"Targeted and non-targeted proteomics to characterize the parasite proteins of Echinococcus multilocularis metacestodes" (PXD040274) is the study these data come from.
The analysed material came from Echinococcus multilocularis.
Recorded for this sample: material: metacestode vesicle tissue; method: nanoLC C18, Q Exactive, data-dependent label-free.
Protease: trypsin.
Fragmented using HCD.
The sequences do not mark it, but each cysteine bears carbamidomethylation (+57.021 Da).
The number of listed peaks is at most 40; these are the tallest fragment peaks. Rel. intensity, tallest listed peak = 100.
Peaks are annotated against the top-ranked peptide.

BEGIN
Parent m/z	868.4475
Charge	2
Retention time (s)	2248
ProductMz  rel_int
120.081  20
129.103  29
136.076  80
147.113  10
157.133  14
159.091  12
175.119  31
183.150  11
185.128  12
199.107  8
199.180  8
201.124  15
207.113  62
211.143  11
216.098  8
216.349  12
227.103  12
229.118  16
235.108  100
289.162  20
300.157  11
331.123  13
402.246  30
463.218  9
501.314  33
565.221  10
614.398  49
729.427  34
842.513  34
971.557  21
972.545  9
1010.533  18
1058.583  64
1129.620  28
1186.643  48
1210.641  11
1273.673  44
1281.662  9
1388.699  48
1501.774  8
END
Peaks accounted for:
- 175.119: y1
- 289.162: y2
- 402.246: y3
- 501.314: y4
- 614.398: y5
- 729.427: y6
- 842.513: y7
- 971.557: y8
- 1058.583: y9
- 1129.620: y10
- 1186.643: y11
- 1273.673: y12
- 1388.699: y13
- 1501.774: y14
- 235.108: b2
- 463.218: b4
- 207.113: a2
- 157.133: int(AI-CO)
- 185.128: int(AI)
- 201.124: int(ID-CO)
- 216.098: int(SGA)
- 229.118: int(ID)
- 300.157: int(AID)
- 331.123: int(DSGA)
- 136.076: imm Y
Top candidate: YAIDSGASEIDIVINR
Match confidence: confident
Next best: none in contention
Chemical formula: C75H122N20O27; Matched intensity: 81%; Bond coverage: 14 of 15; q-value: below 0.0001; Taxon: Echinococcus multilocularis; Measured neutral mass: 1734.880 Da; Order not shown by the fragments: Y1-A2